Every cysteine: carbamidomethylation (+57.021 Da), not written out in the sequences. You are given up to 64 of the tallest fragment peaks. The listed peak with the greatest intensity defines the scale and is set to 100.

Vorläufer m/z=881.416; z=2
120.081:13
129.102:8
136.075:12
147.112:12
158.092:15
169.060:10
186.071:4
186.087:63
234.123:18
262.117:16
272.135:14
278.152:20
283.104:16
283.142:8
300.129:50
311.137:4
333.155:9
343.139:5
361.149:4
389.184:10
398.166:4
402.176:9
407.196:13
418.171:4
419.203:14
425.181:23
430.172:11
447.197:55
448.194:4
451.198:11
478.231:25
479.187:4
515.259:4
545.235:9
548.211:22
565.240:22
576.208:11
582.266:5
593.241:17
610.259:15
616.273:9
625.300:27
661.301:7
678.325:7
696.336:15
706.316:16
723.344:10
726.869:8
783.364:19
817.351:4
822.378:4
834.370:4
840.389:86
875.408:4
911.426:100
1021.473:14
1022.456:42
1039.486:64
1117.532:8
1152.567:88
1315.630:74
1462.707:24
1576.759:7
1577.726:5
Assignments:
| m/z | ion |
|---|---|
| 147.112 | y1 +K |
| 278.152 | y2 +M |
| 407.196 | y3 +E |
| 478.231 | y4 +A |
| 625.300 | y5 +F |
| 696.336 | y6 +A |
| 783.364 | y7 +S |
| 840.389 | y8 +G |
| 911.426 | y9 +A |
| 1039.486 | y10 +Q |
| 1152.567 | y11 +L |
| 1315.630 | y12 +Y |
| 1462.707 | y13 +F |
| 186.087 | b2 +NA |
| 300.129 | b3 +N |
| 447.197 | b4 +F |
| 610.259 | b5 +Y |
| 723.344 | b6 +L |
| 129.102 | y1-18 |
| 389.184 | y3-18 |
| 678.325 | y6-18 |
| 822.378 | y8-18 |
| 1021.473 | y10-18 |
| 1022.456 | y10-17 |
| 169.060 | b2-17 |
| 283.104 | b3-17 |
| 430.172 | b4-17 |
| 706.316 | b6-17 |
| 834.370 | b7-17 |
| 158.092 | a2 |
| 272.135 | a3 |
| 419.203 | a4 |
| 582.266 | a5 |
| 234.123 | internal NF-28 |
| 262.117 | internal NF |
| 283.142 | internal FY-28 |
| 311.137 | internal FY |
| 333.155 | internal ANF |
| 425.181 | internal NFY |
| 120.081 | Imm-F |
| 136.075 | Imm-Y |
Peptide candidates:
- NANFYLQAGSAFAEMK (confident)
PTMs: none
Chemical formula: C79H116N20O24S
Calculated monoisotopic mass: 1760.8192 Da
Bond coverage: 14 of 15
Source protein: Polyunsaturated fatty acid lipoxygenase ALOX15B (ALOX15B, O15296)
Position in protein: 181-196
Measured neutral mass: 1760.817 Da
Stretches of unproven order: N1-A2

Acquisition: Origin (species): Homo sapiens. The peptides come from proteins digested with trypsin. Fragmentation mode: HCD.